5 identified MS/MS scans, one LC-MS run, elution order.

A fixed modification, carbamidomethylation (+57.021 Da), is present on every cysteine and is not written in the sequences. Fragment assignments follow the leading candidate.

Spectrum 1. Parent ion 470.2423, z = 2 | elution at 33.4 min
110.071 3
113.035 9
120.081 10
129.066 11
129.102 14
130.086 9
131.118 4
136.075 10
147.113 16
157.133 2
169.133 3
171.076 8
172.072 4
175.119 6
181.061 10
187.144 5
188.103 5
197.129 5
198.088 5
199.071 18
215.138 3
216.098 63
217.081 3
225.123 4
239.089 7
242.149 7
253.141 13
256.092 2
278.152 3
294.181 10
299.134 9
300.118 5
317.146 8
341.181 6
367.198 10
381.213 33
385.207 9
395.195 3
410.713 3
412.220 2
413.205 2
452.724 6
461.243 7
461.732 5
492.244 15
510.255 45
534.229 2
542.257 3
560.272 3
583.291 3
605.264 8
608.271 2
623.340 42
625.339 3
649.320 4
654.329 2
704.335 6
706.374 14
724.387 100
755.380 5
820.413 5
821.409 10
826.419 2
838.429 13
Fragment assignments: 147.11 -> y1, 294.18 -> y2, 381.21 -> y3, 510.26 -> y4, 623.34 -> y5, 724.39 -> y6, 838.43 -> y7, 216.10 -> b2, 317.15 -> b3, 129.10 -> y1-H2O, 130.09 -> y1-NH3, 492.24 -> y4-H2O, 706.37 -> y6-H2O, 820.41 -> y7-H2O, 821.41 -> y7-NH3, 410.71 -> y7-H2O 2+, 198.09 -> b2-H2O, 199.07 -> b2-NH3, 299.13 -> b3-H2O, 300.12 -> b3-NH3, 412.22 -> b4-H2O, 413.21 -> b4-NH3, 188.10 -> a2, 461.73 -> precursor-NH3 2+, 187.14 -> internal TL-CO, 197.13 -> internal TL-H2O, 215.14 -> internal TL, 217.08 -> internal ES, 120.08 -> F immonium
Likeliest peptide: TNTLESFK
Estimated confidence: firm, 99%

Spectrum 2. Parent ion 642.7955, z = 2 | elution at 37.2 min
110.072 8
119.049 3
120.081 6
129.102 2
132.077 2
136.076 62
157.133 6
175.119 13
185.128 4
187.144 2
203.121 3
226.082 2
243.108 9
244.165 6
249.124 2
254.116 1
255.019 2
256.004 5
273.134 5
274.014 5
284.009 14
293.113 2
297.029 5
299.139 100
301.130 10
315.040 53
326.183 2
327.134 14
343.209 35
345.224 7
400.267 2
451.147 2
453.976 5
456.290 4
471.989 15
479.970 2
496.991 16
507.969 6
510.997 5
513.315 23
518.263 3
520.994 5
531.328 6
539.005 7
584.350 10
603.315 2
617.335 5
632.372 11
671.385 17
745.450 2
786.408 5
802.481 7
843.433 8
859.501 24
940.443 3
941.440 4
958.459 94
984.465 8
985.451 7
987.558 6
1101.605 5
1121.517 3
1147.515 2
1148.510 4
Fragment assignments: 175.12 -> y1, 343.21 -> y3, 456.29 -> y4, 513.32 -> y5, 584.35 -> y6, 671.39 -> y7, 786.41 -> y8, 843.43 -> y9, 958.46 -> y10, 1121.52 -> y11, 327.13 -> b2, 326.18 -> y3-NH3, 940.44 -> y10-H2O, 941.44 -> y10-NH3, 299.14 -> a2, 451.15 -> internal YN[Deamidated]GD, 136.08 -> Y immonium
Likeliest peptide: YYN[Deamidated]GDSAGLPAR
Estimated confidence: firm, 99%

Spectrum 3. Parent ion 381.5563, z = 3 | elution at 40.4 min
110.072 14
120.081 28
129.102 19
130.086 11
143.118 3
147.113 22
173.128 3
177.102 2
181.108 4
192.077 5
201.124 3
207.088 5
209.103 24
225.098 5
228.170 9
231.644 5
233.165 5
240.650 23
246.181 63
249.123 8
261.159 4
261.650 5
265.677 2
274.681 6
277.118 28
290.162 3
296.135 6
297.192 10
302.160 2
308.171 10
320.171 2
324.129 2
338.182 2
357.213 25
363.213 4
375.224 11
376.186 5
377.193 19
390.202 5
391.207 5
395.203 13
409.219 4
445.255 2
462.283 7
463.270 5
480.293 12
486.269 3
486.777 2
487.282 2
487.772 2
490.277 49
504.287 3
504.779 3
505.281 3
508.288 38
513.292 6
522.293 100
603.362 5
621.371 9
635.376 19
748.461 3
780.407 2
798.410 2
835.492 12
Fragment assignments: 147.11 -> y1, 246.18 -> y2, 375.22 -> y3, 522.29 -> y4, 261.65 -> y4 2+, 635.38 -> y5, 748.46 -> y6, 835.49 -> y7, 486.78 -> y8 2+, 308.17 -> b3, 395.20 -> b4, 508.29 -> b5, 621.37 -> b6, 129.10 -> y1-H2O, 130.09 -> y1-NH3, 228.17 -> y2-H2O, 357.21 -> y3-H2O, 513.29 -> y9-H2O 2+, 290.16 -> b3-H2O, 377.19 -> b4-H2O, 490.28 -> b5-H2O, 603.36 -> b6-H2O, 143.12 -> a2, 480.29 -> a5, 173.13 -> internal SI-CO, 181.11 -> internal AH-CO, 201.12 -> internal SI, 207.09 -> internal HS-H2O, 209.10 -> internal AH, 225.10 -> internal HS, 233.17 -> internal IF-CO, 249.12 -> internal FE-CO, 261.16 -> internal IF, 277.12 -> internal FE, 296.14 -> internal AHS, 320.17 -> internal HSI-H2O, 338.18 -> internal HSI, 376.19 -> internal FEV, 390.20 -> internal IFE, 409.22 -> internal AHSI, 110.07 -> H immonium, 120.08 -> F immonium
Likeliest peptide: VAHSIIFEVK
Estimated confidence: firm, 99%

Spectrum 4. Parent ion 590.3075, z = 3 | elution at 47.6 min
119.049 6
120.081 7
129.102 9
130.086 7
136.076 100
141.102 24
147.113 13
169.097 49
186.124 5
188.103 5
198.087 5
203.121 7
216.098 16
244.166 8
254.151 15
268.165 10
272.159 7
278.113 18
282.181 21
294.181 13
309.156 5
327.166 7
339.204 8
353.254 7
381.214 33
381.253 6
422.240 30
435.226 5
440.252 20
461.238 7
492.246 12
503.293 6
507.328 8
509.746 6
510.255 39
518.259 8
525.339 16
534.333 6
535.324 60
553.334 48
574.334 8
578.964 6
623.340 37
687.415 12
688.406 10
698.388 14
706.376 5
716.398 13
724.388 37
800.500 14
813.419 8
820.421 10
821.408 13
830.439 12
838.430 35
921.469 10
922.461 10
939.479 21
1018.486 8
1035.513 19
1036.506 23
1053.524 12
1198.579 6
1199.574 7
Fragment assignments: 147.11 -> y1, 294.18 -> y2, 381.21 -> y3, 510.26 -> y4, 623.34 -> y5, 724.39 -> y6, 838.43 -> y7, 939.48 -> y8, 1053.52 -> y9, 169.10 -> b2, 282.18 -> b3, 339.20 -> b4, 440.25 -> b5, 553.33 -> b6, 716.40 -> b7, 830.44 -> b8, 129.10 -> y1-H2O, 130.09 -> y1-NH3, 492.25 -> y4-H2O, 706.38 -> y6-H2O, 820.42 -> y7-H2O, 821.41 -> y7-NH3, 921.47 -> y8-H2O, 461.24 -> y8-H2O 2+, 1035.51 -> y9-H2O, 518.26 -> y9-H2O 2+, 1198.58 -> y10-H2O, 422.24 -> b5-H2O, 535.32 -> b6-H2O, 698.39 -> b7-H2O, 813.42 -> b8-NH3, 141.10 -> a2, 525.34 -> a6, 688.41 -> a7, 188.10 -> internal NT-CO, 198.09 -> internal NT-H2O, 216.10 -> internal NT, 254.15 -> internal IGT-H2O, 272.16 -> internal IGT, 278.11 -> internal YN, 435.23 -> internal GTLY, 120.08 -> F immonium, 136.08 -> Y immonium, 1199.57 -> y10-H2O isotope
Likeliest peptide: PAIGTLYNTNTLESFK
Estimated confidence: firm, 99%

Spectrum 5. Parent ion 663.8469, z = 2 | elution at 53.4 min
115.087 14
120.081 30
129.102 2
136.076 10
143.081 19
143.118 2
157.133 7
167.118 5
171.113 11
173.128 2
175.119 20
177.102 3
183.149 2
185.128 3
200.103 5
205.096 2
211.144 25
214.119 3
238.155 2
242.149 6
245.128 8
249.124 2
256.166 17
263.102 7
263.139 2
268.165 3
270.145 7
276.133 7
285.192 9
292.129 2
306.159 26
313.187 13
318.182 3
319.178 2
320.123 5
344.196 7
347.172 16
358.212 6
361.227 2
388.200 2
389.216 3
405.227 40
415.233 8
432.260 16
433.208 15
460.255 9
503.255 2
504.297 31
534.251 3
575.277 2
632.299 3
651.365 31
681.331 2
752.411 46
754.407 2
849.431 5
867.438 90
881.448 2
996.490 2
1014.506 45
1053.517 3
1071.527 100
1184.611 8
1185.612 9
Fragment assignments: 175.12 -> y1, 306.16 -> y2, 405.23 -> y3, 504.30 -> y4, 651.37 -> y5, 752.41 -> y6, 867.44 -> y7, 1014.51 -> y8, 1071.53 -> y9, 1184.61 -> y10, 143.08 -> b2, 256.17 -> b3, 313.19 -> b4, 460.26 -> b5, 575.28 -> b6, 388.20 -> y3-NH3, 849.43 -> y7-H2O, 996.49 -> y8-H2O, 1053.52 -> y9-H2O, 238.16 -> b3-H2O, 115.09 -> a2, 285.19 -> a4, 432.26 -> a5, 143.12 -> internal LG-CO, 157.13 -> internal AL-CO, 171.11 -> internal LG, 177.10 -> internal GF-CO, 185.13 -> internal AL, 205.10 -> internal GF, 242.15 -> internal ALG, 249.12 -> internal TF, 263.10 -> internal FD, 318.18 -> internal LGF, 320.12 -> internal GFD, 389.22 -> internal ALGF, 433.21 -> internal LGFD, 120.08 -> F immonium, 1185.61 -> y10 isotope
Likeliest peptide: AALGFDTFVVMR
Estimated confidence: firm, 99%

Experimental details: Taxonomy: Homo sapiens. The fragmentation method was HCD.